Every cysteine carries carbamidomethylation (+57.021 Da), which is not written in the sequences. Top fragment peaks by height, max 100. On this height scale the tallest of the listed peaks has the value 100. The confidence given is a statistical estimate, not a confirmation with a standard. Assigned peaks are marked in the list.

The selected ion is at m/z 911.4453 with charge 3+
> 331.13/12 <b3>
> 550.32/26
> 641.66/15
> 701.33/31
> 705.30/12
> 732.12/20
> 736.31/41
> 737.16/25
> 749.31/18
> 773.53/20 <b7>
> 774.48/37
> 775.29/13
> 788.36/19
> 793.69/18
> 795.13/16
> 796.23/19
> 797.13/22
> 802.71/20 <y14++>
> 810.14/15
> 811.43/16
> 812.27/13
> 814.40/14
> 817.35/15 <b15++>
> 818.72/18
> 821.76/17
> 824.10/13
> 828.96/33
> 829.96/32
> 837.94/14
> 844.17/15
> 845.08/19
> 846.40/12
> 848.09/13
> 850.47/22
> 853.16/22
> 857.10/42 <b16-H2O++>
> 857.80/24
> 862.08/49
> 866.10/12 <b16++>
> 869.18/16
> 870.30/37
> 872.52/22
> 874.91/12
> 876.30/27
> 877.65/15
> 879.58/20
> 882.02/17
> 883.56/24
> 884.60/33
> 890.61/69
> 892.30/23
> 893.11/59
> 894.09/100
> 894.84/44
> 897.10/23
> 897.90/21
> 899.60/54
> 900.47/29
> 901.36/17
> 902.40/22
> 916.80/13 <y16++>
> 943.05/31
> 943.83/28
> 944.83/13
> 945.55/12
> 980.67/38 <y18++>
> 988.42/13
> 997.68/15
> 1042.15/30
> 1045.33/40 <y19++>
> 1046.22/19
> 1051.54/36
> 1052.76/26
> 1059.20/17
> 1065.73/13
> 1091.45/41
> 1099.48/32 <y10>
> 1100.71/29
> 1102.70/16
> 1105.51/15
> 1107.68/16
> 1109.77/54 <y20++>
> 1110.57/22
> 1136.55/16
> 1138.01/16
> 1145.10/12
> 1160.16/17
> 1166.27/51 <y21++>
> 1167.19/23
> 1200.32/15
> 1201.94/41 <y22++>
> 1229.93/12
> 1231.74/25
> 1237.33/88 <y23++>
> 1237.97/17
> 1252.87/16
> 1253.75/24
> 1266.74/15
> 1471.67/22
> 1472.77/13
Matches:
1. CVAALEEAGVEYELVPINFGTGEHK [0.45]
2. CVAALEEAGVEYEIVPINFGTGEHK [0.45]
Mass alone cannot separate the I and L versions.

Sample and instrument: Proteins were subjected to digestion with trypsin. Method used for fragmentation: CID. Fragment m/z values are accurate only to about 0.5.